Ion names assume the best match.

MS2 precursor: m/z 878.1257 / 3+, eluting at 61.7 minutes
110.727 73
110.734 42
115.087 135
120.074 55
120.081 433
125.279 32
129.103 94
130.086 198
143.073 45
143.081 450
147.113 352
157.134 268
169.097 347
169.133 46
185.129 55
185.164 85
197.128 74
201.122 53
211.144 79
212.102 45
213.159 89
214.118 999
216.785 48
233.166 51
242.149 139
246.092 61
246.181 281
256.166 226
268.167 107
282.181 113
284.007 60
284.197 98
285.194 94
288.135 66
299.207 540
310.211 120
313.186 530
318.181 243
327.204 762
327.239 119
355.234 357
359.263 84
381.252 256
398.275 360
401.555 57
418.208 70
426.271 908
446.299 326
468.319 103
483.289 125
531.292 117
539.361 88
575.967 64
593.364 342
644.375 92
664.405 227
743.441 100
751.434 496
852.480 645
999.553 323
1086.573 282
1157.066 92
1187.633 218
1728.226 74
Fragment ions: [(147.113, "y(1) +K"), (246.181, "y(2) +V"), (359.263, "y(3) +L"), (446.299, "y(4) +S"), (593.364, "y(5) +F"), (664.405, "y(6) +A"), (751.434, "y(7) +S"), (852.480, "y(8) +T"), (999.553, "y(9) +F"), (1086.573, "y(10) +S"), (1187.633, "y(11) +T"), (143.081, "b(2) +AA"), (214.118, "b(3) +A"), (327.204, "b(4) +I"), (426.271, "b(5) +V"), (539.361, "b(6) +I"), (743.441, "b(8) +GF"), (129.103, "y(1)-H2O"), (130.086, "y(1)-NH3"), (115.087, "a(2)"), (299.207, "a(4)"), (398.275, "a(5)"), (157.134, "internal-AI-CO"), (185.129, "internal-AI"), (185.164, "internal-IV-CO"), (201.122, "internal-SL"), (213.159, "internal-IV"), (246.092, "internal-MN"), (256.166, "internal-AAI"), (284.197, "internal-AIV"), (318.181, "internal-IGF"), (355.234, "internal-AAIV"), (120.081, "imm(F)")]
Putative peptide: AAAIVIGFLMNSEQTSFTSAFSLVK
Confidence: 99%
Modifications: none
Calculated monoisotopic mass: 2631.3618 Da
Precursor mass error: -2.5 ppm
Share of listed intensity explained: 75%
Cleavages seen: 17 of 24
Protein match: Dual specificity protein phosphatase 19 (DUSP19, Q8WTR2)
Residues: 157-181
Observed mass: 2631.355 Da
Order taken from the database: G7-F8, L9-Q14

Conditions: The sample was sourced from Homo sapiens. The digesting enzyme was trypsin. Spectra were acquired by HCD fragmentation.